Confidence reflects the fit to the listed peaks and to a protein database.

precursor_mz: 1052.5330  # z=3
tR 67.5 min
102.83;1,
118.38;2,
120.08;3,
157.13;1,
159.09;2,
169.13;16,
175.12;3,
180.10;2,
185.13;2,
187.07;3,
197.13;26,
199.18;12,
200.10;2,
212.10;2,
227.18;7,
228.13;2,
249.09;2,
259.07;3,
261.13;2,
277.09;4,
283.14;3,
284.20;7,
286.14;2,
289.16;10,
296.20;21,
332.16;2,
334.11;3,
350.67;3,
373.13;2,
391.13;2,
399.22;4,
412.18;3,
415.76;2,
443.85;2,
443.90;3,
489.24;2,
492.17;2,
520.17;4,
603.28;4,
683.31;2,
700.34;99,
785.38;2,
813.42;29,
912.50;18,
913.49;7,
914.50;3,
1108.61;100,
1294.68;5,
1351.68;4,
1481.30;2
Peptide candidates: {"IIGIDLGTTNSC[+57.0215]VAIM[+15.9949]EGGEPVVIPNAEGGR": "probable"}
Calculated monoisotopic mass: 3154.5639 Da
Precursor error: +4.2 ppm
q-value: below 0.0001
Residues whose order the peaks leave open: I4-G18, G19-E20, P21-V22, A27-E28
Identified fragments:
175.12: y1
289.16: y3
489.24: y5
603.28: y6
700.34: y7
350.67: y7++
813.42: y8
912.50: y9
1108.61: y11
1294.68: y13
227.18: b2
284.20: b3
683.31: y7-NH3
199.18: a2
157.13: internal AI-CO
169.13: internal PV-CO
185.13: internal AI
187.07: internal EG
197.13: internal PV
212.10: internal PN
249.09: internal M[+15.9949]E-CO
259.07: internal M[+15.9949]E-H2O
261.13: internal IM[+15.9949]
277.09: internal M[+15.9949]E
283.14: internal PNA
286.14: internal GID
296.20: internal PVV
332.16: internal AIM[+15.9949]
334.11: internal M[+15.9949]EG
391.13: internal M[+15.9949]EGG
399.22: internal IGID
412.18: internal PNAE

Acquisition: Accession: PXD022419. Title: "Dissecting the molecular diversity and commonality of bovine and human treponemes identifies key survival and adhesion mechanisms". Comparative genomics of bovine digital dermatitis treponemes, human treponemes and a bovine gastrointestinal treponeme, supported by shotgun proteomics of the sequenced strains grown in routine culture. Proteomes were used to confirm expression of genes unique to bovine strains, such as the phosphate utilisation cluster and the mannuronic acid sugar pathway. The sample: material: cell pellet. The sample was digested using trypsin. The mass spectrometer was Q Exactive.